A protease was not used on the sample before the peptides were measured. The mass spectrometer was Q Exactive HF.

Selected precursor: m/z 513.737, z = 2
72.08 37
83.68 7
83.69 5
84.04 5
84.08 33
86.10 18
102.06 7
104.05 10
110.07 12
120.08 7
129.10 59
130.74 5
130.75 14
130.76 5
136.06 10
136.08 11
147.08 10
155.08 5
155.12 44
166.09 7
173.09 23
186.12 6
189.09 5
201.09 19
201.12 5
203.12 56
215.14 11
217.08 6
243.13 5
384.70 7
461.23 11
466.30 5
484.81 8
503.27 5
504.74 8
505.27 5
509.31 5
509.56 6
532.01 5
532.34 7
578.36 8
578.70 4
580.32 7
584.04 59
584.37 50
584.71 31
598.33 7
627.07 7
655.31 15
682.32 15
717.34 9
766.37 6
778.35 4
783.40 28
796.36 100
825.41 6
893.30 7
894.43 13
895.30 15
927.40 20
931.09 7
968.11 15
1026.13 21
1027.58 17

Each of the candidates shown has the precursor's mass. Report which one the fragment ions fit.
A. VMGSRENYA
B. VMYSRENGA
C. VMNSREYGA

Answer: C
b and y ion matches: 2 for A, 3 for B and 5 for C.

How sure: 0.99
Annotation: 147.08 -> y2, 682.32 -> y6, 796.36 -> y7, 927.40 -> y8, 717.34 -> b6, 778.35 -> y7-H2O, 203.12 -> a2, 504.74 -> parent-H2O++, 72.08 -> imm. V, 84.04 -> imm. E-H2O, 102.06 -> imm. E, 104.05 -> imm. M, 136.08 -> imm. Y